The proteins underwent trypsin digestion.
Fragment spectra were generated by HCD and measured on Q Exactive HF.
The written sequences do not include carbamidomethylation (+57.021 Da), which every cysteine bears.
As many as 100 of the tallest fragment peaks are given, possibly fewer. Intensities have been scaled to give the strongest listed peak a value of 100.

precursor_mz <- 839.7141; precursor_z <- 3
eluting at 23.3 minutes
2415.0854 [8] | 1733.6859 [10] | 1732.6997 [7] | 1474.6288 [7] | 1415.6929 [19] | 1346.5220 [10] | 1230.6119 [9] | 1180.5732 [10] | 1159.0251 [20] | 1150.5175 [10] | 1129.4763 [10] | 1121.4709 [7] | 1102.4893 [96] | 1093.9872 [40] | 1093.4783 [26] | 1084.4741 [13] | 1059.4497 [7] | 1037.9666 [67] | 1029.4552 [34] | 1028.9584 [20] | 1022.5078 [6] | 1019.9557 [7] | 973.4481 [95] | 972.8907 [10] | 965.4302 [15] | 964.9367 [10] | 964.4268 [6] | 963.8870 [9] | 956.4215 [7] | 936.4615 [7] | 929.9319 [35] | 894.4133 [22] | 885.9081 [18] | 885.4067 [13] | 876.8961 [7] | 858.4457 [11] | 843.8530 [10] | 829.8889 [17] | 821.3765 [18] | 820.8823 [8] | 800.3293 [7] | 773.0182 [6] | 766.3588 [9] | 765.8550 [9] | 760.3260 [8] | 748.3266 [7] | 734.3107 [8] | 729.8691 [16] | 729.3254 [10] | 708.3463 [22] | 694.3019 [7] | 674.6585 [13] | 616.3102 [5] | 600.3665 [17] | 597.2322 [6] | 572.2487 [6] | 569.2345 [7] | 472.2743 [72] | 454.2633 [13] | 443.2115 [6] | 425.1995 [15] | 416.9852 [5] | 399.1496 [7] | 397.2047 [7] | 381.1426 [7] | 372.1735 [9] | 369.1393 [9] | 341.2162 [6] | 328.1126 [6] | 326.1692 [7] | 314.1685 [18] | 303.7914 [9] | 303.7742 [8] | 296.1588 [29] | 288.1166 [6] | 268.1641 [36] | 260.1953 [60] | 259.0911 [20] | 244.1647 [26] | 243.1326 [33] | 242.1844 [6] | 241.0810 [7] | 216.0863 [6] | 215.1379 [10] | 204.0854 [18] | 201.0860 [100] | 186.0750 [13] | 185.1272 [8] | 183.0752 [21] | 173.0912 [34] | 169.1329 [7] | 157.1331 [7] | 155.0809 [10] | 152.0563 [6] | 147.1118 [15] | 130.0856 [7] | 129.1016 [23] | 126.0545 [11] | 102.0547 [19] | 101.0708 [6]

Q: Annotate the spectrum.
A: 147.1118 = y1 | 260.1953 = y2 | 472.2743 = y4 | 600.3665 = y5 | 858.4457 = y7 | 1230.6119 = y10 | 1415.6929 = y12 | 708.3463 = y12^2 | 765.8550 = y13^2 | 829.8889 = y14^2 | 894.4133 = y15^2 | 929.9319 = y16^2 | 973.4481 = y17^2 | 1037.9666 = y18^2 | 1102.4893 = y19^2 | 1159.0251 = y20^2 | 773.0182 = y20^3 | 201.0860 = b2 | 314.1685 = b3 | 443.2115 = b4 | 572.2487 = b5 | 1129.4763 = b20^2 | 129.1016 = y1-H2O | 130.0856 = y1-NH3 | 242.1844 = y2-H2O | 454.2633 = y4-H2O | 820.8823 = y14-H2O^2 | 821.3765 = y14-NH3^2 | 885.4067 = y15-H2O^2 | 885.9081 = y15-NH3^2 | 964.9367 = y17-NH3^2 | 1028.9584 = y18-H2O^2 | 1029.4552 = y18-NH3^2 | 1093.4783 = y19-H2O^2 | 1150.5175 = y20-NH3^2 | 183.0752 = b2-H2O | 296.1588 = b3-H2O | 425.1995 = b4-H2O | 102.0547 = a1 | 173.0912 = a2 | 157.1331 = internal AI-CO | 185.1272 = internal AI | 215.1379 = internal IE-CO | 241.0810 = internal EE-H2O | 243.1326 = internal IE | 259.0911 = internal EE | 288.1166 = internal ESA | 326.1692 = internal PDL | 372.1735 = internal IEE | 101.0708 = imm. Q | 766.3588 = y13^2 iso1 | 965.4302 = y17-NH3^2 iso1 | 1093.9872 = y19-H2O^2 iso1

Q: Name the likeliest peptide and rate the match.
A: EAIEESAEQN[Deamidated]GQKEDEEKPDLK (confidence 0.98)